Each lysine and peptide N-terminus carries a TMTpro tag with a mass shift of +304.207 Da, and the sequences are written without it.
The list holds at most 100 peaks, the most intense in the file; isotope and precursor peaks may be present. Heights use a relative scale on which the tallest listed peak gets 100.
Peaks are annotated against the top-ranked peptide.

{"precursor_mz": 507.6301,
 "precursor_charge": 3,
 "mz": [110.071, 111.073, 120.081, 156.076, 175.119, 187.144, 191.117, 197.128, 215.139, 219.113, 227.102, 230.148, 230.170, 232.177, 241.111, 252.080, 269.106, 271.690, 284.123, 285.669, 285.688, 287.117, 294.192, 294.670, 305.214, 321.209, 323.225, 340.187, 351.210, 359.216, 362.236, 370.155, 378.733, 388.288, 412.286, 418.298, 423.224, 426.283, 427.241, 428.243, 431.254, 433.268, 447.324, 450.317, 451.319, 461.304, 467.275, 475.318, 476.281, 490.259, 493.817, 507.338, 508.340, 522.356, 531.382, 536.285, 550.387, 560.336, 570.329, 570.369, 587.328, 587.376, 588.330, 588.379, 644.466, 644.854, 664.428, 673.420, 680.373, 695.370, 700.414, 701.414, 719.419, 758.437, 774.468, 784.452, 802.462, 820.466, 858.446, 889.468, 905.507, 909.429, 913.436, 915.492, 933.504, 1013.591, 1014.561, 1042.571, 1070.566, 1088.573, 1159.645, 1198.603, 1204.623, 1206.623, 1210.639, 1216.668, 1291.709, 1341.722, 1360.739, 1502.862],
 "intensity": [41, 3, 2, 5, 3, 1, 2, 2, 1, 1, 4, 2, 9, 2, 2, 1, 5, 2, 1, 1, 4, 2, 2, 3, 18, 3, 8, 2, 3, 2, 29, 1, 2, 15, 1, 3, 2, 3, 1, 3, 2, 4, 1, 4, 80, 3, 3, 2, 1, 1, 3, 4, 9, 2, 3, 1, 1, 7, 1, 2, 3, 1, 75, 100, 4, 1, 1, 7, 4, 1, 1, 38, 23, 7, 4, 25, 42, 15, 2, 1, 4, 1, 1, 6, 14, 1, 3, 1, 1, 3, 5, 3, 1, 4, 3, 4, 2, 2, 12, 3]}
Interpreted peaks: 110.071 imm. H; 111.073 imm. H isotope; 187.144 internal LT-CO; 197.128 internal LT-H2O; 215.139 internal LT; 227.102 internal PE; 241.111 internal MH-CO; 269.106 internal MH; 305.214 tag ion; 340.187 internal PEL; 362.236 b1; 370.155 internal TMH; 451.319 y1; 467.275 y5 2+; 560.336 a3; 570.369 y2-H2O; 588.330 b3; 588.379 y2; 673.420 a4; 701.414 b4; 719.419 y3; 774.468 a5; 784.452 b5-H2O; 802.462 b5; 820.466 y4; 905.507 a6; 915.492 b6-H2O; 933.504 b6; 1042.571 a7; 1070.566 b7; 1159.645 y7
Call: GPELTMHK
Probability: 99%
Calculated monoisotopic mass: 1519.8678 Da
Error: +0.5 ppm
Intensity explained: 73%
Cleavages seen: 6 of 7
From protein: Neutral alpha-glucosidase C (Ganc, Q8BVW0)
Organism: Mus musculus
Neutral mass: 1519.868 Da

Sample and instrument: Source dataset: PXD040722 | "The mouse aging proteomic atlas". organism=Mus musculus. Conditions of this sample: strain: C57BL/6J; genotype: wild type; mixed in run: ages 6, 15, 24 and 30 months. Enzyme used for proteolysis: trypsin. Recorded on Orbitrap Fusion Lumos.